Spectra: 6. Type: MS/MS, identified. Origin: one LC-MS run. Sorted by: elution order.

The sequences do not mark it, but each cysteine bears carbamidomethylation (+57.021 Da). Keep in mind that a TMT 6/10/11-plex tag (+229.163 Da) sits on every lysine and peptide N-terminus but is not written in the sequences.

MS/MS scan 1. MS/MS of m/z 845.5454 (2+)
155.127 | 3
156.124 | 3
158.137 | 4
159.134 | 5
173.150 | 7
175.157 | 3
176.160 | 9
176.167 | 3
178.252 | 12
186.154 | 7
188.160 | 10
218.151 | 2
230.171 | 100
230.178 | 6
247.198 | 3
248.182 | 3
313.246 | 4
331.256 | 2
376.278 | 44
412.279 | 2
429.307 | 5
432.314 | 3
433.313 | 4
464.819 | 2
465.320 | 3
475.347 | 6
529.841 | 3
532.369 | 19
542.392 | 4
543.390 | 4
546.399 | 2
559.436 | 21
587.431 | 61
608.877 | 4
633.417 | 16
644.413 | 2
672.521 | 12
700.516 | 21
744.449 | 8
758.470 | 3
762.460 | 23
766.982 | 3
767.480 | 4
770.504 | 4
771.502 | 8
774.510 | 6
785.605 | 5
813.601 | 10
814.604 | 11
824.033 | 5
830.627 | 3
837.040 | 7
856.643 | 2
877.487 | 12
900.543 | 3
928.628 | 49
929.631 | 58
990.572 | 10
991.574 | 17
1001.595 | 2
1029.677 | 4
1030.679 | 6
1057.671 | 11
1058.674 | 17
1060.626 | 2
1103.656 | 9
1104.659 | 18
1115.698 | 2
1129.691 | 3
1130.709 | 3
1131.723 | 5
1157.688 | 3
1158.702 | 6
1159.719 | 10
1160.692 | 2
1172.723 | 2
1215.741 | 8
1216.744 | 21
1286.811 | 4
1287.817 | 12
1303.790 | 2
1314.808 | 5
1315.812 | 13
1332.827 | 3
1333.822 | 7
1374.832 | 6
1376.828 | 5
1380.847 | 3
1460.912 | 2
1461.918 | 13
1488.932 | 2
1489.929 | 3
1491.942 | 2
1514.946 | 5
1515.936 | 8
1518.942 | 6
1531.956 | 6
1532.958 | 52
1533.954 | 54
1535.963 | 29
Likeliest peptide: KIIDETGVK
Certainty: near certain
Other candidates: none close
Precursor error: +6.9 ppm
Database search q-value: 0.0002
Observed mass: 1689.076 Da
What each peak is: 230.171 cleaved tag; 587.431 b1+; 928.628 b4+; 376.278 y1+; 762.460 y5+; 700.516 b2+; 559.436 a1+; 532.369 y3+; 633.417 y4+; 672.521 a2+; 877.487 y6+; 1057.671 b5+; 814.604 b3+ 13C; 813.601 b3+; 990.572 y7+; 1103.656 y8+; 744.449 y5-H2O+; 1215.741 b7+; 475.347 y2+; 1314.808 b8+; 785.605 a3+; 1286.811 a8+; 1029.677 a5+; 464.819 b4++

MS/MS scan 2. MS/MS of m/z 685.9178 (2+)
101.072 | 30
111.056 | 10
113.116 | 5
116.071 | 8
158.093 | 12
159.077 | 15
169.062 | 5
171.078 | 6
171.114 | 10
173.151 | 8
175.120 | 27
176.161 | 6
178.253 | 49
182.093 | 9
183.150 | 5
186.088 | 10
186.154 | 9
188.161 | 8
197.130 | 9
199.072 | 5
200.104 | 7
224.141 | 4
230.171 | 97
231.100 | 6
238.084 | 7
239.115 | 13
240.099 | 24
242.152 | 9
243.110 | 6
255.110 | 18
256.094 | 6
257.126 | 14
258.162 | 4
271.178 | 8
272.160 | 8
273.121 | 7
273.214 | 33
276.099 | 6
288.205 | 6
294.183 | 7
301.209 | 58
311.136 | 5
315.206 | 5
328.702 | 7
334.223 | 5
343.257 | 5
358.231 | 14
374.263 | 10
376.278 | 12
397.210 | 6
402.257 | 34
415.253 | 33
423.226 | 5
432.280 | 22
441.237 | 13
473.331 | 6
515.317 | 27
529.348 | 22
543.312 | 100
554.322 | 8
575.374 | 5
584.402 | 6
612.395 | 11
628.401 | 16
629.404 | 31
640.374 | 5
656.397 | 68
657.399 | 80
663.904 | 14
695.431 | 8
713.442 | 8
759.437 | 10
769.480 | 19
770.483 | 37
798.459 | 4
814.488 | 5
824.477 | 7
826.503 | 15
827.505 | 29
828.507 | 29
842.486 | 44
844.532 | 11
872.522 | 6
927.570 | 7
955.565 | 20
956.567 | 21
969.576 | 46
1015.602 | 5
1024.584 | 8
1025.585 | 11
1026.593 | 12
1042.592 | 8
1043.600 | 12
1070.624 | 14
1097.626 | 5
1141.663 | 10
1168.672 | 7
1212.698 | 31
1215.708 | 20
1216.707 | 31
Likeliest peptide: ATPLTEIQIR
Certainty: near certain
Other candidates: none close
Precursor error: +5.7 ppm
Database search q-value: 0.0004
Observed mass: 1369.821 Da
What each peak is: 230.171 cleaved tag; 301.209 b1+; 969.576 y8+; 842.486 b6+; 402.257 b2+; 273.214 a1+; 101.072 imm. Q; 175.120 y1+; 529.348 y4+; 956.567 b7+ 13C; 955.565 b7+; 1070.624 y9+; 441.237 internal-PLTE; 158.093 y1-NH3+; 612.395 b4+; 759.437 y6+; 374.263 a2+; 695.431 b5-H2O+; 713.442 b5+; 554.322 internal-PLTEI; 271.178 y2-NH3+; 824.477 b6-H2O+; 927.570 a7+; 288.205 y2+; 872.522 y7+; 584.402 a4+; 640.374 y5-H2O+; 814.488 a6+

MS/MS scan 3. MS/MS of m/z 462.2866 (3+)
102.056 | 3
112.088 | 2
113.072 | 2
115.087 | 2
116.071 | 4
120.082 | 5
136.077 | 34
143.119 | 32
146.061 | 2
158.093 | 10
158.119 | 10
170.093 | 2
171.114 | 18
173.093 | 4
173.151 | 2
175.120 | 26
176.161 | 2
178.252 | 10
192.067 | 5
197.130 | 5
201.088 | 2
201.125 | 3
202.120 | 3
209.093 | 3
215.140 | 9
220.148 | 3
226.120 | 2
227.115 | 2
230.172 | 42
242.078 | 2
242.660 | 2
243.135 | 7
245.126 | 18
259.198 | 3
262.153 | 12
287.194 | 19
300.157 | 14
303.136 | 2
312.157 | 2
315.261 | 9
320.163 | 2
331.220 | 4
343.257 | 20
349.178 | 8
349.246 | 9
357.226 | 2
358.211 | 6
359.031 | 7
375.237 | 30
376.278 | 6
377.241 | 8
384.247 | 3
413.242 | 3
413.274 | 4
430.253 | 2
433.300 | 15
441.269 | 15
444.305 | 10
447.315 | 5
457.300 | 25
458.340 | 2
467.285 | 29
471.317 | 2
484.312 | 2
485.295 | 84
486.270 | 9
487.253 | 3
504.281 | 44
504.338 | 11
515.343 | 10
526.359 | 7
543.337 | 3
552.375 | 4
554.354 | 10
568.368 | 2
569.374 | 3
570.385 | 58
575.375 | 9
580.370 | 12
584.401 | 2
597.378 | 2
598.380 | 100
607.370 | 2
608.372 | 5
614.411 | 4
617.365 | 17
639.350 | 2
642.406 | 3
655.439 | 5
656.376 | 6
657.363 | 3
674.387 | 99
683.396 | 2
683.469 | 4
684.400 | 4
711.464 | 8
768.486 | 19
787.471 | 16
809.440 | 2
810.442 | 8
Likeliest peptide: GPTLIGIELSR
Certainty: near certain
Other candidates: none close
Precursor error: +6.6 ppm
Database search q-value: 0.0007
Observed mass: 1383.838 Da
What each peak is: 598.380 b4+; 674.387 y6+; 485.295 b3+; 570.385 a4+; 504.281 y4+; 230.172 cleaved tag; 143.119 internal-IG-CO; 375.237 y3+; 467.285 b3-H2O+; 175.120 y1+; 457.300 a3+; 768.486 b6+; 287.194 b1+; 171.114 internal-IG; 245.126 y2-NH3+; 617.365 y5+; 787.471 y7+; 300.157 internal-GIE; 580.370 b4-H2O+; 262.153 y2+; 158.093 y1-NH3+; 486.270 y4-H2O+; 215.140 internal-TL; 711.464 b5+; 243.135 internal-IE; 358.211 y3-NH3+; 656.376 y6-H2O+; 197.130 internal-TL-H2O; 683.469 a5+; 657.363 y6-NH3+; 201.125 internal-LS; 259.198 a1+; 384.247 b2+; 102.056 imm. E; 413.242 internal-IGIE; 487.253 y4-NH3+; 357.226 y3-H2O+; 112.088 imm. R-NH3

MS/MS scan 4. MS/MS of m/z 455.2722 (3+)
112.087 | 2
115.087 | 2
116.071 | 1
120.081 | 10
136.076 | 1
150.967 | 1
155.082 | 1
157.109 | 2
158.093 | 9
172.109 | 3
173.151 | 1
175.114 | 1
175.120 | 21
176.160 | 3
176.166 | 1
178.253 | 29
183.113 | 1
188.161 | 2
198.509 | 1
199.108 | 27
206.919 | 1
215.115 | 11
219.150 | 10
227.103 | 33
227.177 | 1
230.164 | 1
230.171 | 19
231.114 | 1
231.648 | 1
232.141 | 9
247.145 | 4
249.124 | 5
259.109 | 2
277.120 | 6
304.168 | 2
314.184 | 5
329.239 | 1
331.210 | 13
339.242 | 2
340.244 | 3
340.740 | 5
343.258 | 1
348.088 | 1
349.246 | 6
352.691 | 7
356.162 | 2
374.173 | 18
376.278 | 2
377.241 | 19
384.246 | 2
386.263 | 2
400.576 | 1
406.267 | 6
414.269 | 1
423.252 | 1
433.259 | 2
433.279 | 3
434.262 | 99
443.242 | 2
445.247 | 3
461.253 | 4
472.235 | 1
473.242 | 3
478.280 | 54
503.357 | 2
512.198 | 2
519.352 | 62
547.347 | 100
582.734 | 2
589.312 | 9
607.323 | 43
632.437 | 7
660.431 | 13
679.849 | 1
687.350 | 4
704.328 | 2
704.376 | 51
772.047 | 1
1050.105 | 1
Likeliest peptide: FGLIPEFVGR
Certainty: near certain
Other candidates: none close
Precursor error: +6.2 ppm
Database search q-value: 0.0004
Observed mass: 1362.795 Da
What each peak is: 547.347 b3+; 434.262 b2+; 519.352 a3+; 478.280 y4+; 704.376 y6+; 607.323 y5+; 227.103 internal-PE; 199.108 internal-PE-CO; 175.120 y1+; 230.171 cleaved tag; 377.241 b1+; 374.173 internal-PEF; 331.210 y3+; 660.431 b4+; 215.115 y2-NH3+; 219.150 internal-FV-CO; 120.081 imm. F; 158.093 y1-NH3+; 232.141 y2+; 589.312 y5-H2O+; 632.437 a4+; 352.691 y6++; 349.246 a1+; 277.120 internal-EF; 406.267 a2+; 249.124 internal-EF-CO; 314.184 y3-NH3+; 687.350 y6-NH3+; 461.253 y4-NH3+; 247.145 internal-FV; 473.242 internal-PEFV; 304.168 y5++; 112.087 imm. R-NH3; 259.109 internal-EF-H2O; 157.109 y1-H2O+; 356.162 internal-PEF-H2O; 227.177 internal-LI

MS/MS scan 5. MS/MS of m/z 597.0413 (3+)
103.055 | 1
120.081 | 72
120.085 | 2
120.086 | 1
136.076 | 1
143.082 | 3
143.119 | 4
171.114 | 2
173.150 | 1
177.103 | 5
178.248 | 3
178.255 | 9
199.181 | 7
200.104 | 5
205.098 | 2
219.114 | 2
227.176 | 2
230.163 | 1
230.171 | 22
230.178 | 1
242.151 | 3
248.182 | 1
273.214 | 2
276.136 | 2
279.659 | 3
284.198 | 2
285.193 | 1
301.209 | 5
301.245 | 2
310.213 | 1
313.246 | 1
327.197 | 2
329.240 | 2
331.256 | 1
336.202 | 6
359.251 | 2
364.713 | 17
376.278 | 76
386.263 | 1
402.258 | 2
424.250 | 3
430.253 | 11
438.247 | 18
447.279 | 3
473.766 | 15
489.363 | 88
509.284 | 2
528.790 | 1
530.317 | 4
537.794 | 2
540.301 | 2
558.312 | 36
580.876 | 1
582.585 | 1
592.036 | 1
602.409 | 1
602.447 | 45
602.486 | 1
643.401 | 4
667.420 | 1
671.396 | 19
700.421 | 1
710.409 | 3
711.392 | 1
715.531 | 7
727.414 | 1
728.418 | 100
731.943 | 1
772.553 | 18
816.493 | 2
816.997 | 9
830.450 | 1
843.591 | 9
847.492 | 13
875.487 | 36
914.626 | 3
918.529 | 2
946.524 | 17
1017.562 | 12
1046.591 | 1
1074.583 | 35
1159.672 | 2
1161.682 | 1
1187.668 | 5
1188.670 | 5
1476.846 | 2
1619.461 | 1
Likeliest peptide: AEQLGFAAGLLLK
Certainty: near certain
Other candidates: none close
Precursor error: +5.9 ppm
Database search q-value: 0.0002
Observed mass: 1788.102 Da
What each peak is: 728.418 b5+; 489.363 y2+; 376.278 y1+; 120.081 imm. F; 602.447 y3+; 875.487 b6+; 558.312 b3+; 1074.583 b9+; 230.171 cleaved tag; 671.396 b4+; 772.553 y5+; 946.524 b7+; 847.492 a6+; 1017.562 b8+; 430.253 b2+; 843.591 y6+; 715.531 y4+; 199.181 internal-LL-CO; 1188.670 b10+ 13C; 177.103 internal-GF-CO; 200.104 internal-AAG; 1187.668 b10+; 301.209 b1+; 530.317 a3+; 143.119 internal-LG-CO; 643.401 a4+; 914.626 y7+; 710.409 b5-H2O+; 242.151 internal-QL; 143.082 internal-AA; 276.136 internal-GFA; 219.114 internal-FA; 227.176 internal-LL; 284.198 internal-GLL; 402.258 a2+; 540.301 b3-H2O+; 359.251 y1-NH3+; 205.098 internal-GF; 918.529 a7+; 1159.672 a10+; 171.114 internal-LG; 273.214 a1+; 1046.591 a9+; 700.421 a5+; 711.392 b5-NH3+

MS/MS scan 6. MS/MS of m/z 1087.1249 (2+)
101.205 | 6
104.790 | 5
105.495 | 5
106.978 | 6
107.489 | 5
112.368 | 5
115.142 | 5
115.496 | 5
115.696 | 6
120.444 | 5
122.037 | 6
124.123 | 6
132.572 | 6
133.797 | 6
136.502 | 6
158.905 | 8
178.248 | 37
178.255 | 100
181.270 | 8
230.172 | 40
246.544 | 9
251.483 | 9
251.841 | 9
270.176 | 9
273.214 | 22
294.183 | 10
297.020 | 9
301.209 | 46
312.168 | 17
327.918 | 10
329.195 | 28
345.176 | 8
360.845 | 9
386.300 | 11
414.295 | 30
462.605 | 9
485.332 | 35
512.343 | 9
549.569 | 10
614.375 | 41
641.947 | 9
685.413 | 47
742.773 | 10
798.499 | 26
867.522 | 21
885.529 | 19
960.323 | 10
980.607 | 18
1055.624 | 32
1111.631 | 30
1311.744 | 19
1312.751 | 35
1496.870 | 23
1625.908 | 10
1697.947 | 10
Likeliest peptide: AIAEAISLPLM(ox)VYNIPGR
Certainty: very likely
Other candidates: none close
Precursor error: +8.0 ppm
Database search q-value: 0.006
Observed mass: 2172.235 Da
What each peak is: 685.413 b5+; 301.209 b1+; 614.375 b4+; 230.172 cleaved tag; 485.332 b3+; 414.295 b2+; 1111.631 y10-CH4SO+; 329.195 y3+; 798.499 b6+; 273.214 a1+; 867.522 b7-H2O+; 885.529 b7+; 1311.744 y12-CH4SO+; 980.607 b8-H2O+; 312.168 y3-NH3+; 386.300 a2+

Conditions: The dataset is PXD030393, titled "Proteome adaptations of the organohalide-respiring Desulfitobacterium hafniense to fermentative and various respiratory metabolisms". The sample was prepared from Desulfitobacterium hafniense DCB-2. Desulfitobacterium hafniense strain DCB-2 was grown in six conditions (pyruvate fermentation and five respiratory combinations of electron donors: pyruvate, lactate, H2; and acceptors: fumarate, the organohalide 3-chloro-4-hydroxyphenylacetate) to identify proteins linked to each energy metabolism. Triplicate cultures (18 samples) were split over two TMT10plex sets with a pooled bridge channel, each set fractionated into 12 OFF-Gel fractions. Conditions of this sample: strain: DCB-2; material: cells; extract: OFF-Gel peptide fraction; fraction: 07. The proteins were cleaved with trypsin. Measured on Orbitrap Fusion Lumos (HCD).